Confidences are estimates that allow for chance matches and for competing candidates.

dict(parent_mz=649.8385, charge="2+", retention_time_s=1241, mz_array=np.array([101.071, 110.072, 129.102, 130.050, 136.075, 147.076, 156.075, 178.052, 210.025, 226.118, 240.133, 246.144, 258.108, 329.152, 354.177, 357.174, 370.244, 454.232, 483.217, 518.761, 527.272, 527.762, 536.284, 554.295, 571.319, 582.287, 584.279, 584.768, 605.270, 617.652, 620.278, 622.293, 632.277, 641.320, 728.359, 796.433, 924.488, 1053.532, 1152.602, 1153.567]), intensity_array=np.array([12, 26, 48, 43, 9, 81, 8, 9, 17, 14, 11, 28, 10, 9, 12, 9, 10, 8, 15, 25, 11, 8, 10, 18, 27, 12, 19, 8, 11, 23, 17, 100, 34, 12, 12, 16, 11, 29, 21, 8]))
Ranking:
#1 KQLSNPQQEVQ [99%]
Precursor error: -0.1 ppm
Matched intensity: 55%
Bond coverage: 6 of 10
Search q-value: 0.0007
Protein: AP-2 complex subunit alpha-2 (AP2A2, O94973)
Protein positions: 842-852
Taxon: Homo sapiens
Neutral mass: 1297.662 Da
Termini: one end was not made by the enzyme
Order taken from the database: K1-L3, S4-N5, P6-Q7
Peak labels:
mz,ion
147.076,y1
246.144,y2
728.359,y6
370.244,b3
571.319,b5
796.433,b7
924.488,b8
1053.532,b9
527.272,b9 2+
1152.602,b10
130.050,y1-NH3
357.174,y3-H2O
240.133,b2-NH3
554.295,b5-NH3
454.232,b8-NH3 2+
518.761,b9-NH3 2+
641.320,precursor-NH3 2+
226.118,int PQ
258.108,int QE
354.177,int PQQ
483.217,int PQQE
582.287,int PQQEV
101.071,immonium Q

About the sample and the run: Species of origin: Homo sapiens. Sample conditions: material: prefrontal cortex, sarkosyl-insoluble filament extract; clinical group: FTLD-TDP type C; extract: sarkosyl-insoluble, chymotrypsin digest; fraction: 1. The proteins had been digested by chymotrypsin. Acquisition details: instrument Q Exactive Plus, fragmentation HCD.